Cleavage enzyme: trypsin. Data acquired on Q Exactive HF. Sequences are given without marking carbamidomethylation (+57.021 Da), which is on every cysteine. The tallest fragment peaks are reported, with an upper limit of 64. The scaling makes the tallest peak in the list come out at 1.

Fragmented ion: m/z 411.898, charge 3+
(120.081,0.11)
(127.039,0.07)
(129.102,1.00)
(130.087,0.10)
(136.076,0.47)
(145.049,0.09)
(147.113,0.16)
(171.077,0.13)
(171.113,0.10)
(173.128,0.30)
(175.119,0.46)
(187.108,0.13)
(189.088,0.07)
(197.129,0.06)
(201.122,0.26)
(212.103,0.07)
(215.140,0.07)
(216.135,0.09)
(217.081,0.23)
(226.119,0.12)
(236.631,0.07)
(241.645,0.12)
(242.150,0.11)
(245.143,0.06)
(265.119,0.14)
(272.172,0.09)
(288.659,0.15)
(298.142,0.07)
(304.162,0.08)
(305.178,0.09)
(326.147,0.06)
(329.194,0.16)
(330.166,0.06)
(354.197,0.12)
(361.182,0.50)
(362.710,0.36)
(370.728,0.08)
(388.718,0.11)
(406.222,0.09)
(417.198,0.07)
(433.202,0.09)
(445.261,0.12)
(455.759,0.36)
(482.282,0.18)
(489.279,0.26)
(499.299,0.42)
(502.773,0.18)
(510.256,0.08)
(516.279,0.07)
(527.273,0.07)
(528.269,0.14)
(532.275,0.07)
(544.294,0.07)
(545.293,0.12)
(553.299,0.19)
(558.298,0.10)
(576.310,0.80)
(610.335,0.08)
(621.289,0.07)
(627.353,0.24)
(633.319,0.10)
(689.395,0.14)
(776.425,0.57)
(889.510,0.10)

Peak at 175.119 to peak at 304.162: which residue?
The two peaks differ by 129.043; this matches glutamate (E), residue mass 129.043.

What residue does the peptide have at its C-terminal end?
Arginine (R).

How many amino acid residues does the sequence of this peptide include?
Peptide length = 11 residues.

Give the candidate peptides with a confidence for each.
KTDISISKGER (99%)

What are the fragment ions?
175.119 y1
236.631 y4-NH3++
245.143 y4++
288.659 y5++
304.162 y2
330.166 int. TDI
361.182 y3
388.718 y7++
406.222 p-NH3+++
417.198 int. TDIS
445.261 y8++
489.279 y4
502.773 y9++
528.269 b5-NH3
544.294 y10-H2O++
545.293 b5
553.299 y10++
558.298 y5-H2O
576.310 y5
689.395 y6
776.425 y7
889.510 y8

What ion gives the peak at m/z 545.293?
m/z 545.293 is b5: the first 5 residues (KTDIS), charge 1+.

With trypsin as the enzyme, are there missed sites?
No cut occurred after K1 and K8, so the count is 2.

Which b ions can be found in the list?
b5.